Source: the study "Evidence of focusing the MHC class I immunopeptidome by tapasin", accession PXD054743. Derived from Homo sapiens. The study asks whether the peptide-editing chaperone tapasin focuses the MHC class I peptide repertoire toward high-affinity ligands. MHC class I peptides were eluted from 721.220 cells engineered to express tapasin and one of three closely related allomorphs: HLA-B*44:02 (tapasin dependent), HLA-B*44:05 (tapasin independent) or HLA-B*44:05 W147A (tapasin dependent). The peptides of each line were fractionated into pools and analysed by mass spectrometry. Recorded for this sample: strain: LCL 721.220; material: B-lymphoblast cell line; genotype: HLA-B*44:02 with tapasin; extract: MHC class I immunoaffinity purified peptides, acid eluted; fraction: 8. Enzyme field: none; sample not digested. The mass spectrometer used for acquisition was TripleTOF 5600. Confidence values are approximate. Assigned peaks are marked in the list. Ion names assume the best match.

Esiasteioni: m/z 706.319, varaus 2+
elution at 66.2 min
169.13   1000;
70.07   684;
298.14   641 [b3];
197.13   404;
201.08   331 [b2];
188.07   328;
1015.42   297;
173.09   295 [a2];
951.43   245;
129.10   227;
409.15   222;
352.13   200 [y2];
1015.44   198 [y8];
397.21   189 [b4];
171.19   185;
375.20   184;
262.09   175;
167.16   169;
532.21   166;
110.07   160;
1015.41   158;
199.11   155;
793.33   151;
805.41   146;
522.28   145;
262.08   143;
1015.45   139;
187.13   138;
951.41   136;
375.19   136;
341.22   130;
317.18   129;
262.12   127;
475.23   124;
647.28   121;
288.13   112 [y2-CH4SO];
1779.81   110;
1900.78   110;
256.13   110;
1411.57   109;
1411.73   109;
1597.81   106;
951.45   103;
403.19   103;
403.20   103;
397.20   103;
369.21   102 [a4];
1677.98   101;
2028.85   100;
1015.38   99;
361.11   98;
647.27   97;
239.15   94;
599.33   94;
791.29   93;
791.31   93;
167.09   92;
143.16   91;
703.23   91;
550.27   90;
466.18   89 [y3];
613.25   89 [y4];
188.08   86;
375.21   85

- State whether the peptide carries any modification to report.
  Yes (oxidation on M11).

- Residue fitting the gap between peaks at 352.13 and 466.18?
  That is a gap of 114.05, so it matches asparagine (N) (residue mass 114.04).

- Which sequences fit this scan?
  AEPVPTGFFNM[Oxidation]W
Match probability: 0.99

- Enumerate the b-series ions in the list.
  b2, b3 and b4.